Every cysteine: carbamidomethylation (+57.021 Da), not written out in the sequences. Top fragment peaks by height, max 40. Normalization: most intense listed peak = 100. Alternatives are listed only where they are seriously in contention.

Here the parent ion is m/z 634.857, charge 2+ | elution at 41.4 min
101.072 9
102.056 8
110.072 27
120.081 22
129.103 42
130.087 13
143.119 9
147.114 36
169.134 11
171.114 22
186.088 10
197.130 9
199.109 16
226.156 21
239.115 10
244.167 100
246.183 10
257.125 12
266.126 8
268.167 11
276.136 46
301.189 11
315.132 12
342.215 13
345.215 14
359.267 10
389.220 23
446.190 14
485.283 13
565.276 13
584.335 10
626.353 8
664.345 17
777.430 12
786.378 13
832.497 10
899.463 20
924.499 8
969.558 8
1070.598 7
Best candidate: TPTHQVIFTPK
Certainty: 99%
Alternative assignments: none close
Modified residues: none
Monoisotopic mass: 1267.6925 Da
Matched intensity: 67%
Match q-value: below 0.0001
Source protein: Mitochondrial 37S ribosomal protein MRP51 (CAALFM_C204790CA, A0A1D8PH91)
Protein positions: 34-44
Residues whose order the peaks leave open: none
Fragment annotation: 147.114 [y1], 244.167 [y2], 345.215 [y3], 832.497 [y7], 969.558 [y8], 485.283 [y8 2+], 1070.598 [y9], 584.335 [y10 2+], 199.109 [b2], 565.276 [b5], 664.345 [b6], 777.430 [b7], 389.220 [b7 2+], 924.499 [b8], 129.103 [y1-H2O], 130.087 [y1-NH3], 226.156 [y2-H2O], 171.114 [a2], 239.115 [TH internal], 266.126 [HQ internal], 101.072 [imm. Q], 110.072 [imm. H], 120.081 [imm. F]

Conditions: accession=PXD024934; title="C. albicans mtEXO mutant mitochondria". Species sampled: Candida albicans. Conditions of this sample: material: isolated mitochondria; extract: FASP trypsin digest. The digesting enzyme was trypsin. Instrument: LTQ Orbitrap Elite, HCD.